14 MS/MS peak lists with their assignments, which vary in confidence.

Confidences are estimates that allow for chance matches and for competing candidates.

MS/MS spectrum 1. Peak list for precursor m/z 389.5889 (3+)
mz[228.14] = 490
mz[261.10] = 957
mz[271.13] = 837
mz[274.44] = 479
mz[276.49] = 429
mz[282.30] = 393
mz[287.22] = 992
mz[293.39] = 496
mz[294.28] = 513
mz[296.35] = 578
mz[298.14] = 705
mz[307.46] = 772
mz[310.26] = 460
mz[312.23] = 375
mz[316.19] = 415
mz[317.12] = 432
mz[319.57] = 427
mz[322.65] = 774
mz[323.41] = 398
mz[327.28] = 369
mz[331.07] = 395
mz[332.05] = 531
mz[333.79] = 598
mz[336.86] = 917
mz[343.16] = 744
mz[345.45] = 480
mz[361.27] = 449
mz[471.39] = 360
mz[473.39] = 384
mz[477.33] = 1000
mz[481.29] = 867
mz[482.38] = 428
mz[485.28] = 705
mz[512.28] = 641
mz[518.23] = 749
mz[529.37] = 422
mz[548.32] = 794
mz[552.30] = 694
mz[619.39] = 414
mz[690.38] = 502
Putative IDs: no peptide assigned

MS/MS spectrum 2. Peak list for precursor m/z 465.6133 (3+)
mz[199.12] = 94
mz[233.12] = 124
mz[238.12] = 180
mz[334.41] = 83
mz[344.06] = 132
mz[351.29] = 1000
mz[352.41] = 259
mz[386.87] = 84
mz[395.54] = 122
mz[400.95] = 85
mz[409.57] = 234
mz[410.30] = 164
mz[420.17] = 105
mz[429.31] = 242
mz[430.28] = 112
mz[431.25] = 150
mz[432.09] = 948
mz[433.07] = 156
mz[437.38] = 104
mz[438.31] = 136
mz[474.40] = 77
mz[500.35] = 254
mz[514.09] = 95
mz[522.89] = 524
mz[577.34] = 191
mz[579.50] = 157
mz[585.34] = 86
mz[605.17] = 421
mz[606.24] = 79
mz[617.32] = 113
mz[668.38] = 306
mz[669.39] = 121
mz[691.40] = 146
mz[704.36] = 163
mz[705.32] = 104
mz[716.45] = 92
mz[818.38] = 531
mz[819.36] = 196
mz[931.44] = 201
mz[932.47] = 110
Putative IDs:
* DGHPVVVNILIGR(+6.02) (confidence 0.99)
Modified residues: a heavy SILAC label on R13
Chemical formula: C56[13C]6H105N19O17
Precursor mass error: +3.1 ppm
Backbone bonds with an ion: 6 of 12
Protein: 2-hydroxyacyl-CoA lyase 2 (ILVBL, A1L0T0)
Position in protein: 610-622
Protein's organism: Homo sapiens
Assigned peaks:
238.12  y2
351.29  y3
577.34  y5
691.40  y6
605.17  b6
704.36  b7
818.38  b8
409.57  b8^2+
931.44  b9
522.89  b10^2+
579.50  b11^2+
352.41  y3 iso1
606.24  b6 iso1
819.36  b8 iso1
932.47  b9 iso1

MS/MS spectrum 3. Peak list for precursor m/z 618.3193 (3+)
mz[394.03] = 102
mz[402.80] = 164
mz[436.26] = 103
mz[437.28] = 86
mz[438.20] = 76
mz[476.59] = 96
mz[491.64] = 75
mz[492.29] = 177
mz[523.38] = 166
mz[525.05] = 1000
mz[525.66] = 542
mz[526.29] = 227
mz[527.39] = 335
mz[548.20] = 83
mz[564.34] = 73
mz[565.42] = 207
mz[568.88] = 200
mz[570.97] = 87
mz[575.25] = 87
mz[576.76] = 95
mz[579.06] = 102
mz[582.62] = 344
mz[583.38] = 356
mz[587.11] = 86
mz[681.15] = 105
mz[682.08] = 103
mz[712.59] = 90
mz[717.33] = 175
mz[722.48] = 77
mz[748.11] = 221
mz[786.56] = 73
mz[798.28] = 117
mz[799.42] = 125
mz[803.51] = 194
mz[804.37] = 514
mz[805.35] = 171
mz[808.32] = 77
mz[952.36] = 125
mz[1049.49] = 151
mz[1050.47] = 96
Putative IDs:
* SR(+6.02)QNPQSPPQDSSVTSK(+4.03) (confidence 0.90)
Modified residues: a heavy SILAC label on R2 and a SILAC label on K17
Chemical formula: C68[13C]6H119[2H]4N25O30
Precursor mass error: +2.2 ppm
Backbone bonds with an ion: 5 of 16
Protein: Protein deacetylase HDAC6 (HDAC6, Q9UBN7)
Position in protein: 16-32
Protein's organism: Homo sapiens
Assigned peaks:
952.36  y9
476.59  y9^2+
1049.49  y10
525.66  y10^2+
568.88  y11^2+
492.29  b4
717.33  b6
804.37  b7
402.80  b7^2+
808.32  b15^2+
786.56  b7-18
799.42  b15-18^2+
805.35  b7 iso1
1050.47  y10 iso1

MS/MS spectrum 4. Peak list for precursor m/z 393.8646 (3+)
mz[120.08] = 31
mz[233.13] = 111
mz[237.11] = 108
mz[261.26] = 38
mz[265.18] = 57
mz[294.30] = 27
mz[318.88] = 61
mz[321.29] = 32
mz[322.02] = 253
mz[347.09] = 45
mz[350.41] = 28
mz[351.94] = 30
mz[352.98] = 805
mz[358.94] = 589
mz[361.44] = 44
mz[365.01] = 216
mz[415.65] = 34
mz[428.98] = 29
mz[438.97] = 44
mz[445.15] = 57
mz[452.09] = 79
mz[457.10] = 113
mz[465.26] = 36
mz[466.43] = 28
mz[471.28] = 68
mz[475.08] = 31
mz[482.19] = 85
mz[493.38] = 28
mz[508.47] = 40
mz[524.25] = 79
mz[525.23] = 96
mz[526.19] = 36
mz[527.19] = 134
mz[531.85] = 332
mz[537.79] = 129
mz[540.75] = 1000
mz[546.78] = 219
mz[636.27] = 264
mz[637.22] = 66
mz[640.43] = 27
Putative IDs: no peptide assigned

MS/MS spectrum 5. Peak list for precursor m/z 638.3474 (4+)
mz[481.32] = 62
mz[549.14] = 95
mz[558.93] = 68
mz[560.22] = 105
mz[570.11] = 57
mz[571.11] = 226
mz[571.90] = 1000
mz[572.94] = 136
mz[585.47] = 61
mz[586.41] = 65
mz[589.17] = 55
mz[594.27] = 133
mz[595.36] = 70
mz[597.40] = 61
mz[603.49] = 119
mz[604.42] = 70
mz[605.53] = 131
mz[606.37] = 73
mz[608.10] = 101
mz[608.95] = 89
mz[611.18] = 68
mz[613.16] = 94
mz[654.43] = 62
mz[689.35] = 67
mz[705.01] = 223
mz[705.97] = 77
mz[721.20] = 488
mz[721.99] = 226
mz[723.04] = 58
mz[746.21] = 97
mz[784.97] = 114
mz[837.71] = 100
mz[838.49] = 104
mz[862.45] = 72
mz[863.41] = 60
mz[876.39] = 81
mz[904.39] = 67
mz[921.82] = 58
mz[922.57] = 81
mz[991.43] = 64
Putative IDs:
* TPDGNK(+8.01)SPAPK(+8.01)PSDLR(+10.01)PGDVSSK(+8.01)R(+10.01) (confidence 0.90)
Modified residues: a heavy SILAC label on K6, a heavy SILAC label on K11, a heavy SILAC label on R16, a heavy SILAC label on K23 and a heavy SILAC label on R24
Chemical formula: C75[13C]30H176N20[15N]14O37
Precursor mass error: +3.1 ppm
Backbone bonds with an ion: 5 of 23
Protein: Caldesmon (CALD1, Q05682)
Position in protein: 753-776
Protein's organism: Homo sapiens
Assigned peaks:
594.27  y5
571.90  y10^2+
721.20  y13^2+
784.97  y22^3+
876.39  b9
705.01  b14^2+
595.36  y5 iso1

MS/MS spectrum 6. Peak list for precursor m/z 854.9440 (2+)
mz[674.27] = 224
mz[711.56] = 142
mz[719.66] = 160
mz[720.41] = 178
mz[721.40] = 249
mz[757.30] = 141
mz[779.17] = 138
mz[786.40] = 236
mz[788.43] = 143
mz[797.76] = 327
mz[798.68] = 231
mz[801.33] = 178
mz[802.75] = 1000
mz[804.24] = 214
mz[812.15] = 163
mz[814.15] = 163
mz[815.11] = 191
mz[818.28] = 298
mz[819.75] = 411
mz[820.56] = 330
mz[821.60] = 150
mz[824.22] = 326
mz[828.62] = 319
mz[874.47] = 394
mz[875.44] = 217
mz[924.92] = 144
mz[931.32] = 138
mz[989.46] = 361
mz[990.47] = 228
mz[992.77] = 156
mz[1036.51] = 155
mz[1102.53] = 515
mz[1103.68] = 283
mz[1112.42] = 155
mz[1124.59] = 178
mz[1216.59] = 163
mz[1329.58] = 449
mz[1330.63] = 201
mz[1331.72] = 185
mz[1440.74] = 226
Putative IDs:
* NHQNLLDSLEQYVK(+8.01) (confidence 0.90)
Modified residues: a heavy SILAC label on K14
Chemical formula: C68[13C]6H117N19[15N]2O25
Precursor mass error: +3.7 ppm
Backbone bonds with an ion: 6 of 13
Protein: Ubiquitin carboxyl-terminal hydrolase 9X (USP9X, Q93008)
Position in protein: 1746-1759
Protein's organism: Homo sapiens
Assigned peaks:
674.27  y5
874.47  y7
989.46  y8
1102.53  y9
1329.58  y11
797.76  y13^2+
720.41  b6
1440.74  y12-17
818.28  b7-17
875.44  y7 iso1
990.47  y8 iso1
1103.68  y9 iso1
1330.63  y11 iso1

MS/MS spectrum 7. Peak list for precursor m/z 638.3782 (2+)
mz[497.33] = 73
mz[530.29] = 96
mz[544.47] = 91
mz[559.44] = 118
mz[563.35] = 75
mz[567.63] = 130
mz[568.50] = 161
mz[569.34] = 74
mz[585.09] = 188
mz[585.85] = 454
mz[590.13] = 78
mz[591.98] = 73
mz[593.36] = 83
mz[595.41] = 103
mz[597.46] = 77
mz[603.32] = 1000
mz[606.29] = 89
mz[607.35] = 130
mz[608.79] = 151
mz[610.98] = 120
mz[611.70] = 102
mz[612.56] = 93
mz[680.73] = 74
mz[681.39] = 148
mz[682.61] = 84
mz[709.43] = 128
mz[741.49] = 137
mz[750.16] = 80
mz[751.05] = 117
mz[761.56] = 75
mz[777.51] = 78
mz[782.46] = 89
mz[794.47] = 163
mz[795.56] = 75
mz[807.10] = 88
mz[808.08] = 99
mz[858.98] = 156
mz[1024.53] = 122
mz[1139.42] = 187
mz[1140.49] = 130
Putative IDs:
* K(+8.01)DTELLALQTK(+8.01) (confidence 0.85)
Modified residues: a heavy SILAC label on K1 and a heavy SILAC label on K11
Chemical formula: C43[13C]12H98N10[15N]4O19
Precursor mass error: +0.1 ppm
Backbone bonds with an ion: 6 of 10
Protein: ELKS/Rab6-interacting/CAST family member 1 (ERC1, Q8IUD2)
Position in protein: 478-488
Protein's organism: Homo sapiens
Assigned peaks:
497.33  y4
568.50  y5
681.39  y6
794.47  y7
1024.53  y9
1139.42  y10
595.41  b5
777.51  y7-17
761.56  b7-18
569.34  y5 iso1
795.56  y7 iso1
1140.49  y10 iso1

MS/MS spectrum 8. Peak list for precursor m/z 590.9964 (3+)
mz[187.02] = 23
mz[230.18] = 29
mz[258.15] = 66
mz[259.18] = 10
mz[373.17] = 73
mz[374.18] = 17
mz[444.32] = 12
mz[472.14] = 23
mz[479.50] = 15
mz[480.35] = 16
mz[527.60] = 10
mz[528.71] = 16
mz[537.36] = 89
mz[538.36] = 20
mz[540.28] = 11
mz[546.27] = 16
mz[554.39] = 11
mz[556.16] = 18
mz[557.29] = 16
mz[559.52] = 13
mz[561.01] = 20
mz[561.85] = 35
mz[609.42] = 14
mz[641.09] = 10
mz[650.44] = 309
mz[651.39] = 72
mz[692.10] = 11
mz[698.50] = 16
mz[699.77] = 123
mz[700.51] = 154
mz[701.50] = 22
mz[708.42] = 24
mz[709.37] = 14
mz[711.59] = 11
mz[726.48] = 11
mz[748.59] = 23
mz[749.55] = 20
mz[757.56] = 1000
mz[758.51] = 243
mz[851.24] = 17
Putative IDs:
* AWDVLLDHIQSAALSK(+4.03) (confidence 0.90)
Modified residues: a SILAC label on K16
Chemical formula: C80H123[2H]4N21O24
Precursor mass error: +3.4 ppm
Backbone bonds with an ion: 5 of 15
Protein: Protein MON2 homolog (MON2, Q7Z3U7)
Position in protein: 1142-1157
Protein's organism: Homo sapiens
Assigned peaks:
708.42  y7
537.36  y10^2+
650.44  y12^2+
699.77  y13^2+
757.56  y14^2+
258.15  b2
373.17  b3
472.14  b4
748.59  y14-18^2+
230.18  a2
374.18  b3 iso1
709.37  y7 iso1

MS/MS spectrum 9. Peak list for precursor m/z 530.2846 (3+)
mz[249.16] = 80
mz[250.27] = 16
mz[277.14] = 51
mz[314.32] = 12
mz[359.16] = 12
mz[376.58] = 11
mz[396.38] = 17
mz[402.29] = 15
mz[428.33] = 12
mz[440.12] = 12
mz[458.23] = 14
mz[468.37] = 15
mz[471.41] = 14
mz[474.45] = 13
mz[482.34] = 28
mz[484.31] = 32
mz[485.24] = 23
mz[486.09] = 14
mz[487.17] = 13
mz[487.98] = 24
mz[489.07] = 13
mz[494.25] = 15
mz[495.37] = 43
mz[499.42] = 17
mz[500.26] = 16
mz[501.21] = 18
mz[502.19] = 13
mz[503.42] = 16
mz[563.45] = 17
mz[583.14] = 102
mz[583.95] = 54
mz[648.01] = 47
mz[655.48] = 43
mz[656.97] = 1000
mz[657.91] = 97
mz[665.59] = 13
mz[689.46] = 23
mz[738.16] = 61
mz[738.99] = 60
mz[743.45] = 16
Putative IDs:
* LYFSDATLDK(+8.01)IER(+10.01) (confidence 0.99)
Modified residues: a heavy SILAC label on K10 and a heavy SILAC label on R13
Chemical formula: C59[13C]12H111N11[15N]6O23
Precursor mass error: +3.5 ppm
Backbone bonds with an ion: 3 of 12
Protein: Prolow-density lipoprotein receptor-related protein 1 (LRP1, Q07954)
Position in protein: 2391-2403
Protein's organism: Homo sapiens
Assigned peaks:
482.34  y8^2+
583.14  y10^2+
656.97  y11^2+
277.14  b2
648.01  y11-18^2+
249.16  a2

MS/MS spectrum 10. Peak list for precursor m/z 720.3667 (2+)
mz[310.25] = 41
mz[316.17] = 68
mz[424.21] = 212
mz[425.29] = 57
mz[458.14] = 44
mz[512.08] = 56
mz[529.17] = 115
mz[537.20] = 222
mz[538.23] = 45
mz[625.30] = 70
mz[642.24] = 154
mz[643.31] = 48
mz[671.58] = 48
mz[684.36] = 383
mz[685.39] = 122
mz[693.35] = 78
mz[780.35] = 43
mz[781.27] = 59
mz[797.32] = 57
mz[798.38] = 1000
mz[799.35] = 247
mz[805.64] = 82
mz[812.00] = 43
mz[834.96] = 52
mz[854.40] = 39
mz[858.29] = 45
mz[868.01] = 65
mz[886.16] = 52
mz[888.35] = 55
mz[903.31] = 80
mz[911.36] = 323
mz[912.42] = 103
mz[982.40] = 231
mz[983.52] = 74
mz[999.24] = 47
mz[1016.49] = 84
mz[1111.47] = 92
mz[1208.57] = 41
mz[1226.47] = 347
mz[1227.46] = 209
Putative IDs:
* NVDEAINFINER(+6.02) (confidence 0.99)
Modified residues: a heavy SILAC label on R12
Chemical formula: C55[13C]6H96N18O22
Precursor mass error: +2.8 ppm
Backbone bonds with an ion: 9 of 11
Protein: Aldehyde dehydrogenase family 3 member A2 (ALDH3A2, P51648)
Position in protein: 344-355
Protein's organism: Homo sapiens
Assigned peaks:
310.25  y2
424.21  y3
537.20  y4
684.36  y5
798.38  y6
911.36  y7
982.40  y8
1111.47  y9
1226.47  y10
458.14  b4
529.17  b5
642.24  b6
903.31  b8
1016.49  b9
780.35  y6-18
781.27  y6-17
1208.57  y10-18
512.08  b5-17
625.30  b6-17
425.29  y3 iso1
538.23  y4 iso1
643.31  b6 iso1
685.39  y5 iso1
799.35  y6 iso1
912.42  y7 iso1
983.52  y8 iso1
1227.46  y10 iso1

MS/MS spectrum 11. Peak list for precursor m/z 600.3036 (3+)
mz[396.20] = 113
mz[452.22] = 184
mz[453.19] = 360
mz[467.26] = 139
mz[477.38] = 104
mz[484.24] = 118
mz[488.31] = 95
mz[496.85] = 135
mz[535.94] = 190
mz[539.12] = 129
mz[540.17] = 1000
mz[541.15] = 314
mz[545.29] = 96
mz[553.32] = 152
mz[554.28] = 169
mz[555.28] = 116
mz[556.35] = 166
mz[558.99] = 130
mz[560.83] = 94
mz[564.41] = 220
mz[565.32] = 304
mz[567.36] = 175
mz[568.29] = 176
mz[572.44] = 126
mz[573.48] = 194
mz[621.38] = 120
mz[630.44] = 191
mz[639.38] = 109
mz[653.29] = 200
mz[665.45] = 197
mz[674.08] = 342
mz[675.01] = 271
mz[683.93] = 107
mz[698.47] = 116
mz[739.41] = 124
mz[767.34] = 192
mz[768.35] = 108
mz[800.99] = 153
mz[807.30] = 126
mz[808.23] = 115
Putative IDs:
* WK(+8.01)EPGSGGPQNLSGPGGR(+10.01) (confidence 0.99)
Modified residues: a heavy SILAC label on K2 and a heavy SILAC label on R18
Chemical formula: C64[13C]12H117N19[15N]6O25
Precursor mass error: +0.7 ppm
Backbone bonds with an ion: 7 of 17
Protein: Nonsense-mediated mRNA decay factor SMG9 (SMG9, Q9H0W8)
Position in protein: 20-37
Protein's organism: Homo sapiens
Assigned peaks:
396.20  y4
453.19  y5
540.17  y6
653.29  y7
767.34  y8
496.85  y10^2+
452.22  b3
807.30  b8
630.44  b12^2+
674.08  b13^2+ or y15^2+
541.15  y6 iso1
768.35  y8 iso1

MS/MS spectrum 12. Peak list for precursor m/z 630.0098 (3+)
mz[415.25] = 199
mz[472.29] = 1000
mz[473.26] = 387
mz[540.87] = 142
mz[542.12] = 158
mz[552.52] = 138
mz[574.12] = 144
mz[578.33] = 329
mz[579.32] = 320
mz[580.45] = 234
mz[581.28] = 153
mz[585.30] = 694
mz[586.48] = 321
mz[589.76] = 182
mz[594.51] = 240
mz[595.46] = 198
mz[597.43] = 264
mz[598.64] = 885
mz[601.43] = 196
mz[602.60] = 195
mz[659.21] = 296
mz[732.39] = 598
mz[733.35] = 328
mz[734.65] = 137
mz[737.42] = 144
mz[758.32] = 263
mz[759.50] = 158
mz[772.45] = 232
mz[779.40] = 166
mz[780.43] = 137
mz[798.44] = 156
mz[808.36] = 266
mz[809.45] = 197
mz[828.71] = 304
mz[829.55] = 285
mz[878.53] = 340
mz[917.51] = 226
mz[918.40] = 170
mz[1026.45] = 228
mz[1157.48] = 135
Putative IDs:
* K(+4.03)VVYENAYGQFIGPHR(+6.02) (confidence 0.99)
Modified residues: a SILAC label on K1 and a heavy SILAC label on R16
Chemical formula: C81[13C]6H124[2H]4N24O23
Precursor mass error: +2.1 ppm
Backbone bonds with an ion: 9 of 15
Protein: Thioredoxin reductase 1, cytoplasmic (TXNRD1, Q16881)
Position in protein: 274-289
Protein's organism: Homo sapiens
Assigned peaks:
415.25  y3
472.29  y4
585.30  y5
732.39  y6
917.51  y8
540.87  y9^2+
779.40  y13^2+
828.71  y14^2+
878.53  y15^2+
808.36  b7
737.42  b6 or b13^2+
473.26  y4 iso1
586.48  y5 iso1
733.35  y6 iso1
918.40  y8 iso1

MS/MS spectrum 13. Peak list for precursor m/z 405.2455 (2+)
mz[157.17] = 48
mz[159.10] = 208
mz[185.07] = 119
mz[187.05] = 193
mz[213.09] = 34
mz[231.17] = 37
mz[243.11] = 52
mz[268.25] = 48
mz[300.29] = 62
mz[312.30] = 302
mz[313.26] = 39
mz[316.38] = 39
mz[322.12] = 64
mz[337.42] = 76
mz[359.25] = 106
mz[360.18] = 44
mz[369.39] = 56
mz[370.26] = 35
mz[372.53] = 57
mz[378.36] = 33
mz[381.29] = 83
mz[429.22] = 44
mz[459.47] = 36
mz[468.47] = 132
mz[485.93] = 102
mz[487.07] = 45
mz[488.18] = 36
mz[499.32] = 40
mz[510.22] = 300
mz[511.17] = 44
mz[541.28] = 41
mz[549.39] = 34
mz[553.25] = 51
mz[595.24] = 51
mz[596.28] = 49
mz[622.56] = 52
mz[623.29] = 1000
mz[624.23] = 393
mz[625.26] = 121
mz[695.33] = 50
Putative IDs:
* SVIELSR(+6.02) (confidence 0.95)
Modified residues: a heavy SILAC label on R7
Chemical formula: C28[13C]6H62N10O12
Precursor mass error: +1.8 ppm
Backbone bonds with an ion: 4 of 6
Assigned peaks:
268.25  y2
381.29  y3
510.22  y4
623.29  y5
312.30  y5^2+
187.05  b2
300.29  b3
429.22  b4
159.10  a2
511.17  y4 iso1
624.23  y5 iso1

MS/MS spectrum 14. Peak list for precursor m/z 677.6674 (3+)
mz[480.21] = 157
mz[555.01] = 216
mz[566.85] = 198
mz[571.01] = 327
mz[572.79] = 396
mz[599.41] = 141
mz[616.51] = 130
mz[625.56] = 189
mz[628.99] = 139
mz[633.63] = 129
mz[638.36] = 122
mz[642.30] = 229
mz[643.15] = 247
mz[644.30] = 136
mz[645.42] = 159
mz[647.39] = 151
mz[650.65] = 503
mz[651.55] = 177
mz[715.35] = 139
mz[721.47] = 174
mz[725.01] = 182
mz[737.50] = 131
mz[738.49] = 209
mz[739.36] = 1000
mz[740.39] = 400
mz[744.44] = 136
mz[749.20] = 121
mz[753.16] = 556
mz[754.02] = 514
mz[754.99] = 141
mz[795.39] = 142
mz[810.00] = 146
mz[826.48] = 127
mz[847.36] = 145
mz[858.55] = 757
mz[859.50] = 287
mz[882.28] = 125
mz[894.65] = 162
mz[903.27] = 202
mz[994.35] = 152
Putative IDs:
* EDAPIGPHLQSM(+15.99)PSEQIR(+10.01) (confidence 0.90)
Modified residues: oxidation on M12 and a heavy SILAC label on R18
Chemical formula: C79[13C]6H137N21[15N]4O30S
Precursor mass error: +1.8 ppm
Backbone bonds with an ion: 6 of 17
Protein: Eukaryotic translation initiation factor 3 subunit A (EIF3A, Q14152)
Position in protein: 503-520
Protein's organism: Homo sapiens
Assigned peaks:
642.30  y5
739.36  y6
725.01  y12^2+
753.16  y13^2+
810.00  y14^2+
858.55  y15^2+
572.79  y15^3+
740.39  y6 iso1

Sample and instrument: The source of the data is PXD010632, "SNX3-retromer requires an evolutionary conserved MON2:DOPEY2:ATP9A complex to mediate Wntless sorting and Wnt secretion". This sample is of Homo sapiens origin. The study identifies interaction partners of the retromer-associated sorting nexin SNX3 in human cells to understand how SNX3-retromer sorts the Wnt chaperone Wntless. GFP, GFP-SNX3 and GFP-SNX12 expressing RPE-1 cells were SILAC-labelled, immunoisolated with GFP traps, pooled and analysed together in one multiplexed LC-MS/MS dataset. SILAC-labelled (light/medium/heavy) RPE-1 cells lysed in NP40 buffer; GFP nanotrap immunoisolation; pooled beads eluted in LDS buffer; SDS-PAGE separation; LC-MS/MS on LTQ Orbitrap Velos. Recorded for this sample: strain: RPE-1; material: cell lysate; extract: GFP nanotrap immunoprecipitation; silac channels: GFP (light), GFP-SNX3 (medium), GFP-SNX12 (heavy). The protease used was trypsin. Spectra from LTQ Orbitrap Velos, fragmentation method CID. Low-resolution MS/MS; allow 0.5 m/z on fragment masses.